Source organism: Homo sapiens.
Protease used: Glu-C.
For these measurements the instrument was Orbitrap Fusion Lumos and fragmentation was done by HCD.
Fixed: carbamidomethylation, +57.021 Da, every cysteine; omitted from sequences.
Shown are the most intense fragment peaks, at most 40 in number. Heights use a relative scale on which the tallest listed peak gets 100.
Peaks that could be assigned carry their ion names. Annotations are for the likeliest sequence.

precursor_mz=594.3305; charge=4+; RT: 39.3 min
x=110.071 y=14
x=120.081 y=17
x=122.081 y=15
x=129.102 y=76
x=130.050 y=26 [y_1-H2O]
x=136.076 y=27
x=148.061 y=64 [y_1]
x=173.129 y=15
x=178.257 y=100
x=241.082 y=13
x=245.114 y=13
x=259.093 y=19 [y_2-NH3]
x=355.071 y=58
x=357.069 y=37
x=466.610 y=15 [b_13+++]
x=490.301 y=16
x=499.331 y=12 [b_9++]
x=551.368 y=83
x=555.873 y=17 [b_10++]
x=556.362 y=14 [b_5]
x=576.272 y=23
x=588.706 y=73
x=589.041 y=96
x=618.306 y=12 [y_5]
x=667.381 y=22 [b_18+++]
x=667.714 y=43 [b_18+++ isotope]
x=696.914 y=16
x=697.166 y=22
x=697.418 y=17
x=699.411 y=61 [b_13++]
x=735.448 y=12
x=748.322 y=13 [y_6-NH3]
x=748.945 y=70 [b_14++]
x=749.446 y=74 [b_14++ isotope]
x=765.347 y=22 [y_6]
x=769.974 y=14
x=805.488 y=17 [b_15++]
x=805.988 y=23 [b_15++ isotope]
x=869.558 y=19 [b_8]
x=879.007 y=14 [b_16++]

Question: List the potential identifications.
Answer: ASRLKSILKLDGDVLM[Oxidation]KDVQE
Conf.: firm

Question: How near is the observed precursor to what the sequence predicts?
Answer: The error is -0.4 ppm relative to the theoretical m/z of 594.3307.

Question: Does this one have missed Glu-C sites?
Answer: It has none.

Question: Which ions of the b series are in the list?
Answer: b5, b8, b9, b10, b13, b14, b15, b16 and b18.